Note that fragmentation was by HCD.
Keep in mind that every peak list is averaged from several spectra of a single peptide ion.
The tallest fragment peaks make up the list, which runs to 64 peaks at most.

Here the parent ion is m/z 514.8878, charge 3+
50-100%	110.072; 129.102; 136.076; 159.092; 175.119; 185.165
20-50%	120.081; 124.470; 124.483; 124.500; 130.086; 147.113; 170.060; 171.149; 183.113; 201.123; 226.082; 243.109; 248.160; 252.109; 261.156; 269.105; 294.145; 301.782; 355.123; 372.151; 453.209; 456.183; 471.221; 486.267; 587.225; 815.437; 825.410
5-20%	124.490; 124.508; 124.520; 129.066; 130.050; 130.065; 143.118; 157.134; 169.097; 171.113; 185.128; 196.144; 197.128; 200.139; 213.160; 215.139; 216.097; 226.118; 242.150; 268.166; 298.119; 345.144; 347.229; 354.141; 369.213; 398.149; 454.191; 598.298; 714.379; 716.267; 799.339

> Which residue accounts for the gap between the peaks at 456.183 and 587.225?
The gap equals 131.042 and corresponds to methionine (M), which has a residue mass of 131.040.

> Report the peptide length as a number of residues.
A total of 13 residues.

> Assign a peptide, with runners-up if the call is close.
  QNEVENLEMHNEG [near certain]

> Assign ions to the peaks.
mz,ion
110.07,H immonium
355.12,b3-NH3
372.15,b3
456.18,y4
226.08,b2-NH3
471.22,b4
453.21,b4-H2O
587.23,y5
243.11,b2
454.19,b4-NH3
354.14,b3-H2O
716.27,y6
398.15,internal EMH